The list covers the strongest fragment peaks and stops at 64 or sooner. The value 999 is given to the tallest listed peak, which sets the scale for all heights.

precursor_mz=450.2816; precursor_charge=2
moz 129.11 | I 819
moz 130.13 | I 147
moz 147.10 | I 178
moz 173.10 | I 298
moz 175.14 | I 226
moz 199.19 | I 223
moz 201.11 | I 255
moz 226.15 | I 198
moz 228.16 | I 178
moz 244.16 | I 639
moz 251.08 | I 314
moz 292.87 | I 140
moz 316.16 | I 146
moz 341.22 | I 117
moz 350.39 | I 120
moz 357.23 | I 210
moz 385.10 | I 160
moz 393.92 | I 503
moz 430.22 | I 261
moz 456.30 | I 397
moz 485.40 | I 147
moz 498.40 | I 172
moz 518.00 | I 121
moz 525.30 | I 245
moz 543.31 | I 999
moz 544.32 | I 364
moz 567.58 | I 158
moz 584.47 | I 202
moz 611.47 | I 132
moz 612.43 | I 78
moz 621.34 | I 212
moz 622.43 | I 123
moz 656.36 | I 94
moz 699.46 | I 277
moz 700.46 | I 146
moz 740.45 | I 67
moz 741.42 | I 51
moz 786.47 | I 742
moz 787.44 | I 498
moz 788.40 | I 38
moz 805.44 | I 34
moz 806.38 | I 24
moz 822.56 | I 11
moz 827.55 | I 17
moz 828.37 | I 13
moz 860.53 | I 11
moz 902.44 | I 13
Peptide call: VSEVKLPK [fairly high, 85%]; else GSVLSPLVK [very low, 5%]
More than one sequence is compatible with the scan.
Calculated mass: 898.5488 Da
Precursor mass error: -0.1 ppm
Backbone bonds with an ion: 5 of 7
Taxon: Mus musculus
Observed mass: 898.549 Da
Peak labels, assuming the first: {"147.10": "y1", "244.16": "y2", "357.23": "y3", "485.40": "y4", "584.47": "y5", "292.87": "y5++", "316.16": "b3", "543.31": "b5", "656.36": "b6", "129.11": "y1-H2O", "226.15": "y2-H2O", "525.30": "b5-H2O", "544.32": "b5 isotope"}

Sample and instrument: The material is from Mus musculus. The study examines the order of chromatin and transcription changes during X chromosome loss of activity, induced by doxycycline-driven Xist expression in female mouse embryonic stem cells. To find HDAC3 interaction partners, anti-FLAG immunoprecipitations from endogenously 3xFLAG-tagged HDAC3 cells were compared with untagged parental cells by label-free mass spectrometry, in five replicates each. The sample: strain: TX1072 female embryonic stem cell line or derived clone; material: embryonic stem cell nuclear extract; extract: anti-FLAG immunoprecipitation, on-bead digest. The sample was digested using trypsin. Spectra from Orbitrap Fusion, fragmentation method HCD. Fragment tolerance: 0.5 m/z.